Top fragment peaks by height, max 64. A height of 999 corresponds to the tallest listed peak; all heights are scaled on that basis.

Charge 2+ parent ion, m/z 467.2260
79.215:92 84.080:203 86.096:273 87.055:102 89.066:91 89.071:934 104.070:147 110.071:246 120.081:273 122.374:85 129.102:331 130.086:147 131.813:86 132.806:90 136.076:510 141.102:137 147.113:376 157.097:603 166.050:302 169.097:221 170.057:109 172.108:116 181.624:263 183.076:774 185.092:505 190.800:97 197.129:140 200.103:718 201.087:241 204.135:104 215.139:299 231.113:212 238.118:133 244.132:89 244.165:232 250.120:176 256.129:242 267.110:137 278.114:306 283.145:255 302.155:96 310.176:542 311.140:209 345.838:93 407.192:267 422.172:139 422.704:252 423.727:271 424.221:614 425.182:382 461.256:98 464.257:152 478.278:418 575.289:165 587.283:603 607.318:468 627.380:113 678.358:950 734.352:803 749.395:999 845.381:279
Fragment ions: 84.08 is immonium K-NH3 | 87.06 is immonium N | 120.08 is immonium F | 129.10 is y1-H2O+ | 130.09 is y1-NH3+ | 136.08 is immonium Y | 147.11 is y1+ | 172.11 is a2+ | 183.08 is b2-NH3+ | 200.10 is b2+ | 310.18 is y2+ | 407.19 is y3-NH3+ | 424.22 is y3+ | 425.18 is internal-FYN | 587.28 is y4+ | 734.35 is y5+ | 845.38 is y6-NH3+
Peptide: AQFYNYK - 0.99
Mods: none
Molecular formula: C45H60N10O12
Calculated monoisotopic mass: 932.4392 Da
Precursor mass error: -1.9 ppm
Measured neutral mass: 932.437 Da
Order not shown by the fragments: A1-Q2

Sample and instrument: Sample from Arabidopsis thaliana. Experimental condition: genotype: DCS3 overexpression (HA tag); treatment: immunoprecipitation bait DCS3 (HA tag). Proteins were proteolysed with trypsin. Instrument: Orbitrap Fusion, HCD.